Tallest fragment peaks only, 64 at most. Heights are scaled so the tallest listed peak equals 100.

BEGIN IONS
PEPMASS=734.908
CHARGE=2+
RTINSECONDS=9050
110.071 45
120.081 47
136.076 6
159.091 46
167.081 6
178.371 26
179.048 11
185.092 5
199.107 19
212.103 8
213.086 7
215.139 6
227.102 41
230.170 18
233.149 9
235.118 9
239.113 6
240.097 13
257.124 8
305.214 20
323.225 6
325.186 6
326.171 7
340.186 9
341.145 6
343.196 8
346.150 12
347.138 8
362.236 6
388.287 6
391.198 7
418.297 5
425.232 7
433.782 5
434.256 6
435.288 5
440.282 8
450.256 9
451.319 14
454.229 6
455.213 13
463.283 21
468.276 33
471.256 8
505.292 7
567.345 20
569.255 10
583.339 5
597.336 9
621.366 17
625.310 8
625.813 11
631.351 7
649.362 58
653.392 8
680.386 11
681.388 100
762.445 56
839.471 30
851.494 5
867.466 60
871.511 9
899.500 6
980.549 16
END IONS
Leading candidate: [TMTpro]-YVNWIQQTI (confident)
Theoretical neutral mass: 1467.8047 Da
Matched intensity: 37%
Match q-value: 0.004
Measured neutral mass: 1467.801 Da
Termini: one end was not made by the enzyme
Assigned peaks: immonium Y 136.076 | immonium W 159.091 | y2-H2O 215.139 | y2 233.149 | whole tag 305.214 | y3-H2O 343.196 | a1 440.282 | b1 468.276 | y4-H2O 471.256 | b2 567.345 | a3 653.392 | b3 681.388 | a4 839.471 | b4 867.466 | b5 980.549

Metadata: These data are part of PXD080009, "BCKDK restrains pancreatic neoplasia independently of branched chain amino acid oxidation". Source species: Mus musculus. The sample: material: pancreas tissue; extract: phosphopeptide enrichment (Fe-NTA). Digestion of the proteins employed trypsin. Instrument used: Orbitrap Fusion Lumos. Fragmentation used: HCD.